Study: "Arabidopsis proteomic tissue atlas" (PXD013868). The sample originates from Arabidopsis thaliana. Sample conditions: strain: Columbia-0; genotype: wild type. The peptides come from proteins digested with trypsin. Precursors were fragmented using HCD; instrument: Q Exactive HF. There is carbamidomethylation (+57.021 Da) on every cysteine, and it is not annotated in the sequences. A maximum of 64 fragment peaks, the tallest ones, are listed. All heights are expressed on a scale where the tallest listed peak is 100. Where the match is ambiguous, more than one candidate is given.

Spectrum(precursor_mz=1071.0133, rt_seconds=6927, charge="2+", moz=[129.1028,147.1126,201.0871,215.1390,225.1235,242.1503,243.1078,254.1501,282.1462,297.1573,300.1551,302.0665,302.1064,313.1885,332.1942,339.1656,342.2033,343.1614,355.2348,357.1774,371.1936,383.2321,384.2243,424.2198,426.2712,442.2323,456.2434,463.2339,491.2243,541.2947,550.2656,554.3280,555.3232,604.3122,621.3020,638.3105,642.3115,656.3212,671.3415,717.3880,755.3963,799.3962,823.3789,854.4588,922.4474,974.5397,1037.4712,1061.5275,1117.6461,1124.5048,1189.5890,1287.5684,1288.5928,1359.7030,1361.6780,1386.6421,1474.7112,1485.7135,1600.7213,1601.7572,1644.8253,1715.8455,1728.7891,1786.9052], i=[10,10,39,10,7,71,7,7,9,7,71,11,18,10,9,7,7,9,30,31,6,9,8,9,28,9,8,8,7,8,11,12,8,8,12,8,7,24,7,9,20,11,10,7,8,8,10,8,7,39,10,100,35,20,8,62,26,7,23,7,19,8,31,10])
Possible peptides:
#1 EAVIGADVVYSDVW[Oxidation]ASMGQK: very likely
#2 EAVIGADVVYSDVWASM[Oxidation]GQK: long shot
Modifications: oxidation on W14; Molecular formula: C94H145N23O32S; Observed mass: 2140.012 Da; Residues whose order the peaks leave open: E1-A2, G5-A6, G18-Q19
Assignments (best match): 147.1126 [y1] | 332.1942 [y3] | 463.2339 [y4] | 550.2656 [y5] | 621.3020 [y6] | 823.3789 [y7] | 922.4474 [y8] | 1037.4712 [y9] | 1124.5048 [y10] | 1287.5684 [y11] | 1386.6421 [y12] | 1485.7135 [y13] | 1600.7213 [y14] | 1728.7891 [y16] | 201.0871 [b2] | 300.1551 [b3] | 541.2947 [b6] | 656.3212 [b7] | 755.3963 [b8] | 854.4588 [b9] | 129.1028 [y1-18] | 282.1462 [b3-18] | 638.3105 [b7-18] | 242.1503 [internal-IGA] | 343.1614 [internal-GADV] | 357.1774 [internal-IGAD]